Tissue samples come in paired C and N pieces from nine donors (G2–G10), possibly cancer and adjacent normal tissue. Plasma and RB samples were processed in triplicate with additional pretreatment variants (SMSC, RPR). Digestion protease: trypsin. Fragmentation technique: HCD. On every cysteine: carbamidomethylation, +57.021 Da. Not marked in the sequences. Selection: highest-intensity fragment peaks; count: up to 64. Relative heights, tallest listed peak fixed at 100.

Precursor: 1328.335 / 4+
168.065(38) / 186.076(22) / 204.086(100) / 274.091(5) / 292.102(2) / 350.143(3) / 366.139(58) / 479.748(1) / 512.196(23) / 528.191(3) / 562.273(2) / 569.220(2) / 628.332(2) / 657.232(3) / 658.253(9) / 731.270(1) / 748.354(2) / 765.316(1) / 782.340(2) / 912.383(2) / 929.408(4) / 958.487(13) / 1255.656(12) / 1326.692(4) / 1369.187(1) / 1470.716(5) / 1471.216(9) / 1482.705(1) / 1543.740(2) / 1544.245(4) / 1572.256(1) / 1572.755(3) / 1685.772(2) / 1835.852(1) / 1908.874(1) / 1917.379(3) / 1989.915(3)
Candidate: NPNNDQVFPNGTLAPSIPIWGGSWR plus an N-glycan near 2571 Da; its composition is open, taking the precursor as the M+2 isotope peak (prob. 0.90)
Observed mass: 5309.311 Da
Peak identities:
204.09 oxonium HexNAc
366.14 oxonium HexHexNAc
168.07 oxonium HexNAc-2H2O
512.20 oxonium HexHexNAcFuc
186.08 oxonium HexNAc-H2O
958.49 y8
1255.66 y11
1471.22 Y1^2+ iso1
274.09 oxonium NeuAc-H2O
1470.72 Y1^2+
1544.25 Y1+Fuc^2+ iso1
929.41 b8
1326.69 y12
528.19 oxonium Hex2HexNAc
657.23 oxonium HexHexNAcNeuAc
1572.76 Y2^2+ iso1
782.34 b7
562.27 y5
292.10 oxonium NeuAc
748.35 y6
1543.74 Y1+Fuc^2+
912.38 b8-NH3
628.33 y11^2+
765.32 b7-NH3
1572.26 Y2^2+
1369.19 Y0^2+
479.75 y8^2+
1482.71 b14